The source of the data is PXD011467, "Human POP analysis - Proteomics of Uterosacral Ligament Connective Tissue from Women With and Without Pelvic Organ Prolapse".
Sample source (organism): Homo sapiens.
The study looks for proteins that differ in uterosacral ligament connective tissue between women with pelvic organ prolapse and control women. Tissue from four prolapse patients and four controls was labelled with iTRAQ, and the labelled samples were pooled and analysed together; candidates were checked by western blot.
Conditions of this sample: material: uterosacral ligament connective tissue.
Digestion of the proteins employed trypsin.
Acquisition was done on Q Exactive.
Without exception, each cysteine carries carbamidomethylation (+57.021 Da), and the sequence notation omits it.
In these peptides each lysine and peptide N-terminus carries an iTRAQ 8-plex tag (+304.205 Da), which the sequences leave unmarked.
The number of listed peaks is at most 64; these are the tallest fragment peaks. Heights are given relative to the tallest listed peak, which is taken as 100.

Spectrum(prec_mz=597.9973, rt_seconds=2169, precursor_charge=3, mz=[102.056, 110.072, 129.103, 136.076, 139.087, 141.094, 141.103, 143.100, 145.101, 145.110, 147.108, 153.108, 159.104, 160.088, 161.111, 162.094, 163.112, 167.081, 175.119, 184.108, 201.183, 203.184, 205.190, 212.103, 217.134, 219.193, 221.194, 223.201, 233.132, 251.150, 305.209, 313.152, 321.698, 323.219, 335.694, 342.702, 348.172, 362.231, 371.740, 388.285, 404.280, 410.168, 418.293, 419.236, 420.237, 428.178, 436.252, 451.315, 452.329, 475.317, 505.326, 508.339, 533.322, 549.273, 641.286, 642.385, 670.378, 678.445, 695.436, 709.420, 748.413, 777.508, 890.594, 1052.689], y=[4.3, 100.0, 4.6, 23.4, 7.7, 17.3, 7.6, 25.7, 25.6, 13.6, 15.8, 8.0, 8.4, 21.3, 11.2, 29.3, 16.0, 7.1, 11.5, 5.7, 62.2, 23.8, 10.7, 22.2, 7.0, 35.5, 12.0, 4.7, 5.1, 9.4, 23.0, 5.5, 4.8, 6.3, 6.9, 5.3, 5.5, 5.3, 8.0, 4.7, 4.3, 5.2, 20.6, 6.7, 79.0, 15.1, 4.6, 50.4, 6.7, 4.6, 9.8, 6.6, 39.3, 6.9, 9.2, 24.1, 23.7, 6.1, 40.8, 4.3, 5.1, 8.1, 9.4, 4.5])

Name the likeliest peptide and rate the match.
  DLHPNTDPFK - 0.95

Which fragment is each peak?
ion	m/z
y1	451.315
y3	695.436
b1	420.237
b2	533.322
b3	670.378
b3^2	335.694
b7^2	549.273
a2	505.326
a3	642.385
internal-PNTD	428.178
imm(H)	110.072
intact tag	305.209

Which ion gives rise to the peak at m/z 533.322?
m/z 533.322: b2, the first 2 residues (DL), charge 1+.

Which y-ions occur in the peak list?
y1 and y3.